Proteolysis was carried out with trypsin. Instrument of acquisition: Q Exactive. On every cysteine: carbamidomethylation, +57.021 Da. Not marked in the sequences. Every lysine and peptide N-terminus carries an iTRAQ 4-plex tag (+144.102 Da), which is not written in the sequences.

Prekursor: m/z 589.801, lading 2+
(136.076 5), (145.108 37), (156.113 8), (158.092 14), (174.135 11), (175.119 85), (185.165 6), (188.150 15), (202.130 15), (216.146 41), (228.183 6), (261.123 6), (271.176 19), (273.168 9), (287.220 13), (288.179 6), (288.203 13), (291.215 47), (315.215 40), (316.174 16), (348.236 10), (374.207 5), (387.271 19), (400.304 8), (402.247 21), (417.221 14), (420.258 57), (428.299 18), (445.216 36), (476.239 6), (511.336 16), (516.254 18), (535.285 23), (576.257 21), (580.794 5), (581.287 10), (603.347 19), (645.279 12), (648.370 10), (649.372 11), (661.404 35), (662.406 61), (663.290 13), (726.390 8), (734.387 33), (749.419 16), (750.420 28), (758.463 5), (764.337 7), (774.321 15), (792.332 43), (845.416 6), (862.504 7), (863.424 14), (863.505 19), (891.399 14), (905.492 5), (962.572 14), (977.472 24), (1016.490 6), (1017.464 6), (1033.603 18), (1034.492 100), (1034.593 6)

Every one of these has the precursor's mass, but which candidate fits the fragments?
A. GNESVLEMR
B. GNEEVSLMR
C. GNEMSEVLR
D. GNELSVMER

C
The counts of b and y ions that match are 7 for A, 7 for B, 14 for C and 7 for D.

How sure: high
Peak annotations: 175.119 is y1; 792.332 is b6; 145.108 is intact tag; 445.216 is b3; 734.387 is y6; 977.472 is y8; 576.257 is b4; 387.271 is y3; 271.176 is y2-17; 603.347 is y5; 316.174 is b2; 774.321 is b6-18; 202.130 is b1; 417.221 is a3; 158.092 is y1-17; 891.399 is b7; 863.424 is y7; 663.290 is b5; 288.203 is y2; 645.279 is b5-18; 174.135 is a1; 581.287 is p-17(2+); 764.337 is a6; 288.179 is a2; 845.416 is y7-18; 580.794 is p-18(2+)